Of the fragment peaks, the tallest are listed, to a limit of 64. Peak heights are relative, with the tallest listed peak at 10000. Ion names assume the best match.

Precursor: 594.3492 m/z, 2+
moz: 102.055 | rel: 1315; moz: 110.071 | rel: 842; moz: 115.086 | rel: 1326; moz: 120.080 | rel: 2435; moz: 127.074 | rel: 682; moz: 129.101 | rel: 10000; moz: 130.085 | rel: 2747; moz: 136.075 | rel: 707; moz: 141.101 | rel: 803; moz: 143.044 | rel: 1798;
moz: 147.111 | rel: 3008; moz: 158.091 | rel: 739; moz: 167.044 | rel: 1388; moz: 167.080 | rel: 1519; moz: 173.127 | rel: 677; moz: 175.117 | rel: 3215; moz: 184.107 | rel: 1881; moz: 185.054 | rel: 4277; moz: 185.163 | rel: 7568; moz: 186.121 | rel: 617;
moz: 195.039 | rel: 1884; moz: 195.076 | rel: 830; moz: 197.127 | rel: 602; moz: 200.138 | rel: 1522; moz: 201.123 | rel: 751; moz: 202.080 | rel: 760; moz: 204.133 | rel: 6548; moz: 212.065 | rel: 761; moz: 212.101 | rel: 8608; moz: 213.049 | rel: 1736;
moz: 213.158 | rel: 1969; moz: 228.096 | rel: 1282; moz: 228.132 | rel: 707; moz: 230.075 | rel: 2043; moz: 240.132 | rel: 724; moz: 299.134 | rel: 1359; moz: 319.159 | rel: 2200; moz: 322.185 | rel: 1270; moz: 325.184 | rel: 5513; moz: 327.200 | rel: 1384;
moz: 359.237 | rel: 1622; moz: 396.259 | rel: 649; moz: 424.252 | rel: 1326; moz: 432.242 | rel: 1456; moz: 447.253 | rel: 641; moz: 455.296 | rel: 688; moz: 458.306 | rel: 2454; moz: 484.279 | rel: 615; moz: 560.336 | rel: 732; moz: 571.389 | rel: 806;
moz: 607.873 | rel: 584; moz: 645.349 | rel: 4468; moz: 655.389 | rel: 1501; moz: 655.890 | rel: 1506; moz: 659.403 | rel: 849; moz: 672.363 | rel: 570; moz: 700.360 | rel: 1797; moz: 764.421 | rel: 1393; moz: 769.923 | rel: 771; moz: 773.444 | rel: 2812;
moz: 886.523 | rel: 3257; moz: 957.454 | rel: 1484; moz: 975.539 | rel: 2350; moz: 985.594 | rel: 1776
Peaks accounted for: 129.101 -> y1-H2O, 130.085 -> y1-NH3, 147.111 -> y1, 185.163 -> a2, 213.158 -> b2, 447.253 -> y4, 560.336 -> y5, 659.403 -> y6, 975.539 -> y10
Proposed sequence: LVSGTAVLNSVK
Confidence: high
Other candidates: none close
PTMs: none
Molecular formula: C52H94N14O17
Monoisotopic mass: 1186.6921 Da
Error: -7.0 ppm
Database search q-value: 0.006
Source protein: Elongation factor G 1 (fusA, P40173)
Order not shown by the fragments: L1-V2, S3-A6, N9-V11

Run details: The analysed material came from Streptomyces coelicolor A3(2). Conditions of this sample: strain: A3(2); material: 70S ribosome fraction; genotype: wblC deletion mutant; treatment: tetracycline; dose: 0.25 µg/ml; time: 2 h. The proteins were cleaved with trypsin. How were the spectra acquired? On Q Exactive, using HCD.